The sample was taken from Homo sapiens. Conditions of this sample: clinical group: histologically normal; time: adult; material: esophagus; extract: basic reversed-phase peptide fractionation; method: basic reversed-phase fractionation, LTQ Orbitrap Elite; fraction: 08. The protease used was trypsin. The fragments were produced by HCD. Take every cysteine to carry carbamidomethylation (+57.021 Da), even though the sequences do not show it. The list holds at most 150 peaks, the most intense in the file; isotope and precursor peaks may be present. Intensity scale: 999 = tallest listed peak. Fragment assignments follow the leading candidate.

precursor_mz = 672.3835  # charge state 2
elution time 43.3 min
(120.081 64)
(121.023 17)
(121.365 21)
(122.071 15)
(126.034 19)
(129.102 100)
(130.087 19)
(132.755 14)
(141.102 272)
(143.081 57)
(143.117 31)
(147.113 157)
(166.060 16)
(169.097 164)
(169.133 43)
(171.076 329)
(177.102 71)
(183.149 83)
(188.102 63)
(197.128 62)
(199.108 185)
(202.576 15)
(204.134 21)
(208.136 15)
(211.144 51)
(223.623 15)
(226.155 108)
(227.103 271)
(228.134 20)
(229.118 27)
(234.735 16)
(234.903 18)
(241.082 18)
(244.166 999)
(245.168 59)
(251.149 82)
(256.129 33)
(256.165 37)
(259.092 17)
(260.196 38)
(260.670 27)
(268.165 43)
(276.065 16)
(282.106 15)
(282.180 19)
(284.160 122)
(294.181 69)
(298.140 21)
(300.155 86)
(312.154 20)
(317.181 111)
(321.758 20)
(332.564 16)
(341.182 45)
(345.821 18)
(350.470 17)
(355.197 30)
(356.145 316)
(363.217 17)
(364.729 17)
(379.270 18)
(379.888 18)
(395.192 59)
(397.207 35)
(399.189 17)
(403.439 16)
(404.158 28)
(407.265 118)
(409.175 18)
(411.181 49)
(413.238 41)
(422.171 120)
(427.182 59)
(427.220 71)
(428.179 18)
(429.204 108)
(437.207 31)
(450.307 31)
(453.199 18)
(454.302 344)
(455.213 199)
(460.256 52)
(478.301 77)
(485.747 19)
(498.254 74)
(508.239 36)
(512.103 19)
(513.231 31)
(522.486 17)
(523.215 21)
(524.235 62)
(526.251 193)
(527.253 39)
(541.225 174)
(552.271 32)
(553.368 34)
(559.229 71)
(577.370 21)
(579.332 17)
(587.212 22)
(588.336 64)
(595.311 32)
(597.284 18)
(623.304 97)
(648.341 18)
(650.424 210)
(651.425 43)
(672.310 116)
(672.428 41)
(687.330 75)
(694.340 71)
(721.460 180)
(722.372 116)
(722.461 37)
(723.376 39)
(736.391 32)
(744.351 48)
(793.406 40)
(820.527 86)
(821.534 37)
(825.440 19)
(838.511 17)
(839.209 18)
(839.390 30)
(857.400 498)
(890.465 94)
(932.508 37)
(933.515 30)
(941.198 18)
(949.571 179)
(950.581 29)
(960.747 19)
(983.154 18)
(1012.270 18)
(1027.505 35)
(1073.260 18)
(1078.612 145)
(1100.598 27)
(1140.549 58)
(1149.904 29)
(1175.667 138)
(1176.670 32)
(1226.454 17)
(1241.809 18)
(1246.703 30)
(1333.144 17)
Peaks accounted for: 129.102 y1-H2O | 130.087 y1-NH3 | 141.102 a2 | 147.113 y1 | 169.097 b2 | 226.155 y2-H2O | 244.166 y2 | 245.168 y2 isotope | 268.165 internal-VAP | 294.181 internal-PVP | 298.140 internal-APE | 300.155 internal-EVA | 356.145 internal-PEE | 395.192 b4 | 397.207 internal-EVAP | 407.265 internal-PVPI | 427.182 internal-APEE | 454.302 y4 | 455.213 internal-PEEV | 524.235 b5 | 526.251 internal-PEEVA | 527.253 internal-PEEVA isotope | 553.368 y5 | 579.332 y11-H2O++ | 588.336 y11++ | 595.311 a6 | 623.304 b6 | 650.424 y6 | 651.425 y6 isotope | 694.340 b7 | 721.460 y7 | 722.461 y7 isotope | 820.527 y8 | 821.534 y8 isotope | 890.465 b9 | 949.571 y9 | 950.581 y9 isotope | 1078.612 y10 | 1100.598 b11 | 1175.667 y11 | 1176.670 y11 isotope | 1246.703 y12
Top candidate: PAPEEVAPVPIPK
Posterior probability: 0.99
Modifications: none; Molecular formula: C63H102N14O18; Calculated monoisotopic mass: 1342.7497 Da; Mass error: +2.1 ppm; Share of listed intensity explained: 50%; Backbone bonds with an ion: 11 of 12; Protein match: Titin (TTN, Q8WZ42); Residues: 10222-10234; Organism: Homo sapiens; Stretches of unproven order: P10-I11